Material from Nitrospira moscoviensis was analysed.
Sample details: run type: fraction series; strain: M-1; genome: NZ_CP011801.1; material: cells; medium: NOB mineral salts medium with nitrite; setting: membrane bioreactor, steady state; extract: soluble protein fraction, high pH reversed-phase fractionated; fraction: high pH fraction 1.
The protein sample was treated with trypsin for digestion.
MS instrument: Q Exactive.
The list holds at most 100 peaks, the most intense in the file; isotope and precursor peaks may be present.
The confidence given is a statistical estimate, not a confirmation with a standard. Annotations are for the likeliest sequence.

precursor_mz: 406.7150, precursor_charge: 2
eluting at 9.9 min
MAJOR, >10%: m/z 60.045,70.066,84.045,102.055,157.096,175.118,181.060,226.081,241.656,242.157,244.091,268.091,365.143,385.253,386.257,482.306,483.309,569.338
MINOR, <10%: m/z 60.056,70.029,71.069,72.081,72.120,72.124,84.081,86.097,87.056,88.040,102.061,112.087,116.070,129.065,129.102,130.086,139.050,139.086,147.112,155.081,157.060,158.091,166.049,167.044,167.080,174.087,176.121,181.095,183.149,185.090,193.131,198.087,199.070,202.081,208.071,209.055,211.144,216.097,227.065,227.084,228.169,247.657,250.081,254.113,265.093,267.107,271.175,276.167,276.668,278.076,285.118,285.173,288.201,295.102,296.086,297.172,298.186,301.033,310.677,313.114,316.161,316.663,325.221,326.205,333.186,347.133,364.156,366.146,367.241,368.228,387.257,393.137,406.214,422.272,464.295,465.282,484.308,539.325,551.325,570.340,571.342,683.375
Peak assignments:
imm. S 60.045
imm. P 70.066
imm. P isotope 71.069
imm. E-H2O 84.045
imm. L/I 86.097
imm. N 87.056
a1 102.055
imm. R-NH3 112.087
int. SP-CO 157.096
y1-NH3 158.091
int. SP-H2O 167.080
int. NS-CO 174.087
y1 175.118
y1 isotope 176.121
int. PL-CO 183.149
int. SP 185.090
int. NS 202.081
int. PL 211.144
a2 216.097
b2-H2O 226.081
b2-NH3 227.065
b2-H2O isotope 227.084
y4++ 241.656
y4++ isotope 242.157
b2 244.091
y2-NH3 271.175
y5-H2O++ 276.167
y5-H2O++ isotope 276.668
y5++ 285.173
y2 288.201
b3-H2O 313.114
y6-H2O++ 333.186
y3-H2O 367.241
y3-NH3 368.228
y3 385.253
y3 isotope 386.257
y3 2nd isotope 387.257
y4-H2O 464.295
y4-NH3 465.282
y4 482.306
y4 isotope 483.309
y4 2nd isotope 484.308
y5-H2O 551.325
y5 569.338
y5 isotope 570.340
y5 2nd isotope 571.342
y6 683.375
Peptide call: ENSPPLR (confidence 99%)
Modifications: none
Calculated monoisotopic mass: 811.4188 Da
Precursor error: -4.1 ppm
Matched intensity: 75%
Bonds covered: 6 of 6
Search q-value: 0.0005
Protein match: Uncharacterized protein (NITMOv2_4347, A0A0K2GID2)
Location: 33-39
Protein's organism: Nitrospira moscoviensis
Order taken from the database: none